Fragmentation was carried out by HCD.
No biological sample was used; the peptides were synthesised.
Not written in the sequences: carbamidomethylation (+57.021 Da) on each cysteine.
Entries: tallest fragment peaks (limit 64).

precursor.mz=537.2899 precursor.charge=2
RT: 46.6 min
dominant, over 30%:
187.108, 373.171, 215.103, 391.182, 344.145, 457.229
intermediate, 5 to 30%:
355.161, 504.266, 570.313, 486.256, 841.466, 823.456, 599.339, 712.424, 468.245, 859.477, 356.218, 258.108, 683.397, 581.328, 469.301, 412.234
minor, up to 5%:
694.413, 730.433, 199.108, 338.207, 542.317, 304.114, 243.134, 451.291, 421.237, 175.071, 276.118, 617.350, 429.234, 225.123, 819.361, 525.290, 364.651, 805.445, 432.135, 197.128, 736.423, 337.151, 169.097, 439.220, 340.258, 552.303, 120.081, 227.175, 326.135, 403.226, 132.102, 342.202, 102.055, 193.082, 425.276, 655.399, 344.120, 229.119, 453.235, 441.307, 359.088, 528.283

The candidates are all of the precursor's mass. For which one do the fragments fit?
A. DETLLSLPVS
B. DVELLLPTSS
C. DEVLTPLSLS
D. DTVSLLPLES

B - DVELLLPTSS.

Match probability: 99%
Peak assignments: 102.055 immonium E, 175.071 y(2)-H2O, 187.108 a(2), 193.082 y(2), 199.108 int PT, 215.103 b(2), 225.123 int EL-H2O, 227.175 int LL, 229.119 int VE, 243.134 int EL, 276.118 y(3)-H2O, 326.135 b(3)-H2O, 338.207 int ELL-H2O, 340.258 int LLL, 342.202 int VEL, 344.145 b(3), 356.218 int ELL, 373.171 y(4)-H2O, 391.182 y(4), 425.276 int LLPT, 429.234 a(4), 439.220 b(4)-H2O, 457.229 b(4), 469.301 int ELLL, 486.256 y(5)-H2O, 504.266 y(5), 528.283 precursor-H2O(2+), 542.317 a(5), 552.303 b(5)-H2O, 570.313 b(5), 599.339 y(6)-H2O, 617.350 y(6), 655.399 a(6), 683.397 b(6), 712.424 y(7)-H2O, 730.433 y(7), 841.466 y(8)-H2O, 859.477 y(8)